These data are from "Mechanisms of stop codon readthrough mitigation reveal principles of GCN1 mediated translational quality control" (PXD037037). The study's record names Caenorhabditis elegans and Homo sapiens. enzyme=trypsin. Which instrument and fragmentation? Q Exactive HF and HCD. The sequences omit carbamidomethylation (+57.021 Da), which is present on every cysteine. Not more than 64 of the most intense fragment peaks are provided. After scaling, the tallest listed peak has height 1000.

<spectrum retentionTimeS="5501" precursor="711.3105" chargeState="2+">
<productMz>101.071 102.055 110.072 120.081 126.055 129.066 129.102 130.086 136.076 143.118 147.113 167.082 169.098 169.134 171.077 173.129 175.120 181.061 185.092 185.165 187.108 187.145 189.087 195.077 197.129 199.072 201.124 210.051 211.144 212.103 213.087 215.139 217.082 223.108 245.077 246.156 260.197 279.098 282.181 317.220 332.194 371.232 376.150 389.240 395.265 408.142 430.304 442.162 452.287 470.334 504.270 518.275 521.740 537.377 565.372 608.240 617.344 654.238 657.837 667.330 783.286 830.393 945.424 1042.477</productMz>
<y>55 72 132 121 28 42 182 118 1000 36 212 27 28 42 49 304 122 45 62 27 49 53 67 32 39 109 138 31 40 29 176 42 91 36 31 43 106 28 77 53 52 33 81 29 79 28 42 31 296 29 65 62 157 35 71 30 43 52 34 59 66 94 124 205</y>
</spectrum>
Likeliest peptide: ESYPDYYDEIK
Estimated probability: 99%
Competing matches: -
Modified residues: none
Species: Caenorhabditis elegans
Observed mass: 1420.606 Da
Order not fixed by the main ion series: E1-S2
What each peak is:
y1	147.113
y2	260.197
y3	389.240
y4	504.270
y5	667.330
y6	830.393
y7	945.424
y8	1042.477
y8 2+	521.740
b2	217.082
y1-H2O	129.102
y1-NH3	130.086
y3-H2O	371.232
b2-H2O	199.072
a1	102.055
a2	189.087
internal PD-CO	185.092
internal PD	213.087
internal DE	245.077
internal DY	279.098
internal YPD	376.150
internal YDE	408.142
internal DYY	442.162
internal PDYYD	654.238
internal PDYYDE	783.286
Imm-Y	136.076